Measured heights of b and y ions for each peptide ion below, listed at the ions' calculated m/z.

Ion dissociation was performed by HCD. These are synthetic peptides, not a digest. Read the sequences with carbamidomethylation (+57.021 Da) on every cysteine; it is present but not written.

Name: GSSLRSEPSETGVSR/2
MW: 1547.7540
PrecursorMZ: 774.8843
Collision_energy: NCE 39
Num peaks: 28
145.06 5 b2
175.12 42 y1
232.09 6 b3
262.15 9 y2
345.18 7 b4
407.71 3 b8++
416.71 3 y8++
418.24 8 y4
501.28 22 b5
519.29 40 y5
588.31 6 b6
594.78 4 b12++
602.80 3 y11++
648.33 6 y6
659.34 7 y12++
702.86 3 y13++
717.35 40 b7
735.36 10 y7
814.41 12 b8
832.42 100 y8
901.44 10 b9
961.46 15 y9
1030.48 29 b10
1048.49 52 y10
1131.53 4 b11
1188.55 28 b12
1287.62 3 b13
1374.65 4 b14

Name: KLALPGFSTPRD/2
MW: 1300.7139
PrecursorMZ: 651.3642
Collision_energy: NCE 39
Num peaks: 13
242.19 5 b2
313.22 9 b3
387.20 11 y3
426.31 9 b4
438.71 5 y8++
488.25 3 y4
575.28 6 y5
722.35 4 y6
779.37 12 y7
876.42 100 y8
989.51 10 y9
1060.54 23 y10
1173.63 8 y11

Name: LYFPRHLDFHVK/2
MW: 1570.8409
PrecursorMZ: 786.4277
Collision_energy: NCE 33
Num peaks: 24
147.11 10 y1
246.18 22 y2
277.15 25 b2
383.24 11 y3
424.22 2 b3
521.78 13 b8++
530.31 28 y4
574.82 7 y9++
595.31 9 b9++
645.34 3 y5
648.35 7 y10++
663.84 57 b10++
677.38 6 b5
713.37 16 b11++
729.89 2 y11++
758.42 2 y6
814.44 5 b6
895.48 4 y7
927.52 8 b7
1042.55 100 b8
1148.63 12 y9
1189.62 57 b9
1295.70 5 y10
1326.67 19 b10

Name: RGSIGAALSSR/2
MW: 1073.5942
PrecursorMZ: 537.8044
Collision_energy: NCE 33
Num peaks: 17
175.12 93 y1
262.15 9 y2
301.16 9 b3
307.17 16 b7++
407.23 9 b9++
414.25 10 b4
462.27 7 y4
533.30 7 y5
542.30 22 b6
613.34 60 b7
661.36 41 y7
726.43 65 b8
774.45 13 y8
813.46 49 b9
861.48 20 y9
900.49 46 b10
918.50 100 y10

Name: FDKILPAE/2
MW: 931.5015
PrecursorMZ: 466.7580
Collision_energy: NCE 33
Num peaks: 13
148.06 100 y1
219.10 33 y2
263.10 9 b2
309.19 2 b5++
316.15 83 y3
357.71 5 b6++
391.20 22 b3
429.23 13 y4
504.28 58 b4
617.37 51 b5
670.41 10 y6
714.42 4 b6
785.44 18 y7

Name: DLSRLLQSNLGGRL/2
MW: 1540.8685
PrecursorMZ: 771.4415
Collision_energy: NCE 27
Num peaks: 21
229.12 3 b2
345.22 1 y3
402.25 4 y4
472.25 4 b4
515.33 2 y5
585.34 1 b5
629.37 2 y6
657.39 9 y12++
698.42 4 b6
705.89 18 b13++
713.93 100 y13++
716.40 5 y7
826.48 5 b7
844.46 7 y8
913.51 2 b8
957.55 6 y9
1027.55 2 b9
1070.63 5 y10
1140.64 2 b10
1197.66 2 b11
1254.68 1 b12

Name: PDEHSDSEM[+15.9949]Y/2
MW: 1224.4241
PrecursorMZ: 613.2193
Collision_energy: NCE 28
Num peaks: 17
182.08 21 y1
213.09 6 b2
329.12 34 y2
342.13 5 b3
384.64 4 b7++
449.16 27 b8++
479.19 13 b4
522.68 100 b9++
545.19 4 y4
566.22 5 b5
681.25 15 b6
747.25 4 y6
768.28 10 b7
884.31 3 y7
897.32 51 b8
1013.35 3 y8
1044.36 24 b9

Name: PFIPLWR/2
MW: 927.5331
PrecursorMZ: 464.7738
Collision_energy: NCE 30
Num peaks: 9
175.12 11 y1
245.13 79 b2
286.17 2 y4++
358.21 8 b3
361.20 3 y2
474.28 2 y3
571.34 100 y4
684.42 34 y5
831.49 25 y6

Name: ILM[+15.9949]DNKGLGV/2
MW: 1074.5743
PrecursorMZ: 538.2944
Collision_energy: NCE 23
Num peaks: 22
118.09 5 y1
175.11 31 y2
227.18 48 b2
288.19 2 y3
345.21 2 y4
374.21 13 b3
394.70 2 b7++
425.21 35 y8++
451.24 4 b8++
473.31 2 y5
479.75 8 b9++
481.75 63 y9++
489.24 4 b4
587.35 7 y6
603.28 2 b5
702.38 30 y7
731.38 2 b6
788.40 7 b7
849.41 100 y8
901.48 27 b8
958.50 7 b9
962.50 12 y9

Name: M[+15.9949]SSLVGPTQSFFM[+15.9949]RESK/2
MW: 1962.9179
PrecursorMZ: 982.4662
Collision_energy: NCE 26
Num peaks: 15
234.14 12 y2
235.07 32 b2
322.11 14 b3
435.19 45 b4
534.26 54 b5
687.33 11 y11++
715.84 44 y12++
765.37 16 y13++
821.92 12 y14++
865.43 14 y15++
909.41 17 b16++
960.46 16 y7
1047.49 14 y8
1373.65 38 y11
1430.67 100 y12

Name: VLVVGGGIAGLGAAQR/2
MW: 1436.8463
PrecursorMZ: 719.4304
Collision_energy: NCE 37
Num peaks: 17
175.12 10 y1
213.16 100 b2
303.18 2 y2
312.23 27 b3
374.21 3 y3
445.25 3 y4
502.27 13 y5
582.36 2 b7
615.36 4 y6
672.38 22 y7
743.42 33 y8
856.50 5 y9
913.52 8 y10
970.54 16 y11
1027.56 62 y12
1126.63 30 y13
1225.70 8 y14

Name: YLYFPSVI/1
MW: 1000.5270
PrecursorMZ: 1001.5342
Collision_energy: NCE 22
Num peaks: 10
231.17 2 y2
277.15 5 b2
415.26 100 y4
440.22 26 b3
562.32 28 y5
587.29 15 b4
684.34 4 b5
725.39 8 y6
771.37 4 b6
870.44 26 b7